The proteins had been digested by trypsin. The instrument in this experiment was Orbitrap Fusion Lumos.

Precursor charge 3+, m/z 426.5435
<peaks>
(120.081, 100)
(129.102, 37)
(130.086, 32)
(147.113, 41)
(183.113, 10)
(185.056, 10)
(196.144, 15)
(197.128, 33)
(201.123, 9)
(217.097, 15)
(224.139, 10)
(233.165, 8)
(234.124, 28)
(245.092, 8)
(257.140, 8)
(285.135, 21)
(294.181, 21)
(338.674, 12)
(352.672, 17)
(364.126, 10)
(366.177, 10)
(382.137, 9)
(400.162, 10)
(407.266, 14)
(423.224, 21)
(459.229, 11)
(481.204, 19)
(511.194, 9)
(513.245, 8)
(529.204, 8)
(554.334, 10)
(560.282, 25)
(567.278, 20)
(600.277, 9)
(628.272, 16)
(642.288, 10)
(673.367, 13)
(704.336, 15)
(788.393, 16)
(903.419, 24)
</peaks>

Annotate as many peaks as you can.
y1 +K 147.113
y3 +FE 423.224
y4 +H 560.282
y5 +I 673.367
y6 +D 788.393
y7 +D 903.419
y1-H2O 129.102
y1-NH3 130.086
int. DIH 366.177
int. DDIH 481.204
int. DIHF 513.245
imm(F) 120.081

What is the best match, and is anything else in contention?
INFDDIHFEK, 0.99

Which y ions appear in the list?
y1, y3, y4, y5, y6 and y7.

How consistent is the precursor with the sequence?
From the calculated m/z, 426.5435, an error of -0.1 ppm follows.